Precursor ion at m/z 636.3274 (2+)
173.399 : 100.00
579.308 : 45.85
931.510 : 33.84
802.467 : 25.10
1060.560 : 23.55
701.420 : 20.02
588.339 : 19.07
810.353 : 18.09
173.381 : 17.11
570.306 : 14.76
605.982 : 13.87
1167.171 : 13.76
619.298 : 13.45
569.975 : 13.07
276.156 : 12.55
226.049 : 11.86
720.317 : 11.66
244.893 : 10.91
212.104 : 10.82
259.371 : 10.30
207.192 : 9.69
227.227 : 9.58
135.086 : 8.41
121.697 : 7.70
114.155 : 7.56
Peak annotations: {"y2 +EK": 276.156, "y5 +QAL": 588.339, "y6 +L": 701.420, "y7 +T": 802.467, "y8 +E": 931.510, "y9 +E": 1060.560, "y10^2 +P": 579.308, "b2 +NP": 212.104, "y10-H2O^2": 570.306}
Ranked matches:
  NPEETLQALEK (confidence 99%)
Modifications: none; Theoretical neutral mass: 1270.6405 Da; Mass error: -0.2 ppm; Explained intensity: 43%; Source protein: Chaperone protein ClpB (clpB, A0A0D8FVV8); Taxon: Ferrimicrobium acidiphilum; Peptide ends: one end was not made by the enzyme; Order taken from the database: Q7-L9, E10-K11

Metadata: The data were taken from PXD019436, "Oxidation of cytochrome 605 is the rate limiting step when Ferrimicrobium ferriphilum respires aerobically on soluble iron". Sample: Ferrimicrobium acidiphilum DSM 19497. Conditions of this sample: run type: fraction series; strain: DSM 19497; material: cells; fraction: basic reverse phase fraction 04. The proteins underwent trypsin digestion. Precursors were fragmented using HCD; instrument: Orbitrap Fusion.